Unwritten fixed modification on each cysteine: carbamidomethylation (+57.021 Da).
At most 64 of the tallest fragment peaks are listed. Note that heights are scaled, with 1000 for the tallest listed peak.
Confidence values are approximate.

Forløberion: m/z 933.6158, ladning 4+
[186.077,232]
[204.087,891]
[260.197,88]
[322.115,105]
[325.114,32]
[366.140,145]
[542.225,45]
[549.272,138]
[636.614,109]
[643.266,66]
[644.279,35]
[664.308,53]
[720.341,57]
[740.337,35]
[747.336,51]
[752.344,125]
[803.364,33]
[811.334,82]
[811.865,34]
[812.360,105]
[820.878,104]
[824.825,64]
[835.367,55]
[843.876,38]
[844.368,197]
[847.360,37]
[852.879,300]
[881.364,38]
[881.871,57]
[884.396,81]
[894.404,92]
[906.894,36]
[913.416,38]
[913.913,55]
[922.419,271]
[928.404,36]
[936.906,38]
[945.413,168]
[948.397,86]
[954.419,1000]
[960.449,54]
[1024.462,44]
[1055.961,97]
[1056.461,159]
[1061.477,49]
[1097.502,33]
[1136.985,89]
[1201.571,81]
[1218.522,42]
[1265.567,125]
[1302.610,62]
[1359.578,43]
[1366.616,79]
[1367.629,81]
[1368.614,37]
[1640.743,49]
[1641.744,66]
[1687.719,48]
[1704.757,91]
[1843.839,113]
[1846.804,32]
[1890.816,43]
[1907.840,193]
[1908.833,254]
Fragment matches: HexNAc-H2O at 186.08, HexNAc at 204.09, y2 at 260.20, b3-NH3 at 322.12, HexHexNAc at 366.14, y4 at 549.27, Y1^3 at 636.61, b6 at 644.28, y12-CH4SO^2 at 720.34, b7-NH3 at 740.34, y6-CH4SO at 747.34, y12^2 at 752.34, y6 at 811.33, Y0^2 at 852.88, y7-CH4SO at 884.40, y7 at 948.40, Y1^2 at 954.42, Y2^2 at 1055.96, Y2^2 isotope at 1056.46, y8 at 1061.48, Y3^2 at 1136.99, y10-CH4SO at 1201.57, y10 at 1265.57, y11-CH4SO at 1302.61, y11 at 1366.62, y11 isotope at 1367.63, Y0 at 1704.76, Y1 at 1907.84, Y1 isotope at 1908.83
Sequences that fit:
  SN[+2026.6870]HTGFLHM[+15.9949]DCEIK (strong)
Elemental formula: C147H235N23O84S2 | Calculated monoisotopic mass: 3730.4266 Da | Error: +2.0 ppm | Bond coverage: 8 of 13 | Neutral mass: 3730.434 Da | Residues the ladder does not order: S1-N2, G5-F6, M9-D10, C11-E12, I13-K14

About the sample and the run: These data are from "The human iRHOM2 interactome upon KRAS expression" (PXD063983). The sample originates from Homo sapiens. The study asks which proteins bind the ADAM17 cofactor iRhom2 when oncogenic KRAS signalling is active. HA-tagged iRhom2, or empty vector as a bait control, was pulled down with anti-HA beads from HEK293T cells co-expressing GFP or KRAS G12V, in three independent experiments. Sample details: material: cells (anti-HA immunoprecipitate); genotype: HA-iRhom2 wild type; treatment: KRAS G12V expression; medium: DMEM high glucose with 10% FBS; extract: anti-HA pull-down, on-bead tryptic digest. Proteins were proteolysed with trypsin. Peptides were fragmented with HCD and the spectra were recorded on Q Exactive.